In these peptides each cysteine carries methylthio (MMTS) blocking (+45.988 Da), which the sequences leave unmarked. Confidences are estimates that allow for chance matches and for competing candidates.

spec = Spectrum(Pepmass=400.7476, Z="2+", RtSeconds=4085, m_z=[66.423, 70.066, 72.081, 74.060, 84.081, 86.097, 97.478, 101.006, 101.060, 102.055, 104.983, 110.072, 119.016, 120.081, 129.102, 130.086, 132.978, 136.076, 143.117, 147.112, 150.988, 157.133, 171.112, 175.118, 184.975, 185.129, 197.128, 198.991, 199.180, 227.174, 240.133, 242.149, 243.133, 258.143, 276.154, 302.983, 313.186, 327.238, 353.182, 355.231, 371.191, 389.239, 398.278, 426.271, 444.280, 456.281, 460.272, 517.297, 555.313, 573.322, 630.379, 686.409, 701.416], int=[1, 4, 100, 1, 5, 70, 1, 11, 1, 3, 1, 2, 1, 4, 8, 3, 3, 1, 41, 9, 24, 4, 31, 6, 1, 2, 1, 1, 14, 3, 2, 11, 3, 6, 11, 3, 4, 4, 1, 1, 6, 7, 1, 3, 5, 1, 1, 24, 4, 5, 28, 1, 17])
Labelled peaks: immonium V (72.081), immonium L/I (86.097), a2 (143.117), b2 (171.112), y6 (630.379), y5 (517.297), y7 (701.416), y2 (276.154), internal-ALG (242.149), y1 (147.112), y1-H2O (129.102), y3 (389.239), y2-H2O (258.143), internal-GALE (371.191), immonium K-NH3 (84.081), internal-AL-CO (157.133), internal-ALGA (313.186), y1-NH3 (130.086), internal-LE (243.133), immonium E (102.055), internal-AL (185.129), internal-LGAL (355.231), y4 (460.272)
Possible peptides: {"VALGALEK": "confident, 99%"}
Mods: none
Chemical formula: C36H65N9O11
Monoisotopic mass: 799.4804 Da
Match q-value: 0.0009
From protein: Repressible alkaline phosphatase (PHO8, P11491)
Residues: 302-309
Protein's organism: Saccharomyces cerevisiae

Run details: Material from Saccharomyces cerevisiae was analysed. Recorded for this sample: material: whole cell lysate, affinity pulldown eluate; medium: YPD; time: mid-exponential phase. The digest was prepared with trypsin. Acquisition instrument: Q Exactive.